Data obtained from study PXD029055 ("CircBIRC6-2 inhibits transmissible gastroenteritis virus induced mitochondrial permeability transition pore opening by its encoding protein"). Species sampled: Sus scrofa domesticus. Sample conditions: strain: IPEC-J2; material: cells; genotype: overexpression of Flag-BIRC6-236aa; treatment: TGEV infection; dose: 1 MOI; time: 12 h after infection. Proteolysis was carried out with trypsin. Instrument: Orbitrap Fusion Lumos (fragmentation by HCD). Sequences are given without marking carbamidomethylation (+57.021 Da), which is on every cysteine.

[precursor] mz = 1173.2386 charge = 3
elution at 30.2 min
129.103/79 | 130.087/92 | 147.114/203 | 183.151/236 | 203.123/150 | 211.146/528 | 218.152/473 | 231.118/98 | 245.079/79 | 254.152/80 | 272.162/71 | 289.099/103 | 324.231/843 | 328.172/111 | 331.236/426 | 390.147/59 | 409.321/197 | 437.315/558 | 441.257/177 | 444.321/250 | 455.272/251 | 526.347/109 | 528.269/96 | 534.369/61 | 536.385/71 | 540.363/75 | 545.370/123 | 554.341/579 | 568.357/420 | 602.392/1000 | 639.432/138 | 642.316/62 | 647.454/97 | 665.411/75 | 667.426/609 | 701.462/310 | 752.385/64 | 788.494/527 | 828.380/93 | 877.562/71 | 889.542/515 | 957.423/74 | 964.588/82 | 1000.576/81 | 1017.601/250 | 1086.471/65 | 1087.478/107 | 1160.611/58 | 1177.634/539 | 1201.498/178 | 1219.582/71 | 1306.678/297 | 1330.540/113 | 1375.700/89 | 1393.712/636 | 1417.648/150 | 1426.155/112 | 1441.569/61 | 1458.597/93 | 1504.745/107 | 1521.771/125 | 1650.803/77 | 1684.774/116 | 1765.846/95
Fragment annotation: 147.114 y1+ +K, 218.152 y2+ +A, 331.236 y3+ +L, 444.321 y4+ +L, 545.370 y5+ +T, 602.392 y6+ +G, 701.462 y7+ +V, 788.494 y8+ +S, 889.542 y9+ +T, 1017.601 y10+ +Q, 1177.634 y11+ +C, 1306.678 y12+ +E, 1393.712 y13+ +S, 1521.771 y14+ +Q, 1650.803 y15+ +E, 1765.846 y16+ +D, 1426.155 y26++, 231.118 b2+ +MV, 328.172 b3+ +P, 441.257 b4+ +L, 554.341 b5+ +L, 667.426 b6+ +L, 877.562 b8+ +PL, 964.588 b9+ +S, 129.103 y1-H2O+, 130.087 y1-NH3+, 1000.576 y10-NH3+, 1160.611 y11-NH3+, 1375.700 y13-H2O+, 1504.745 y14-NH3+, 752.385 y14-H2O++, 1417.648 y26-NH3++, 203.123 a2+, 526.347 a5+, 639.432 a6+, 183.151 int. PL-CO, 211.146 int. PL, 245.079 int. ED, 254.152 int. GTL-H2O, 272.162 int. GTL, 289.099 int. CQ, 324.231 int. PLL, 390.147 int. CQT, 437.315 int. PLLL, 528.269 int. PLSTE, 534.369 int. PLLLP, 642.316 int. PLSTEN, 647.454 int. PLLLPL
Top candidate: MVPLLLPLSTENGEEEDEQSECQTSVGTLLAK
Confidence in the match: almost certain, 99%
Chemical formula: C148H245N37O57S2
Calculated monoisotopic mass: 3516.6851 Da
Precursor mass error: +2.5 ppm
Cleavages seen: 23 of 31
Termini: one end was not made by the enzyme
Residues the ladder does not order: M1-V2, P7-L8, T10-E16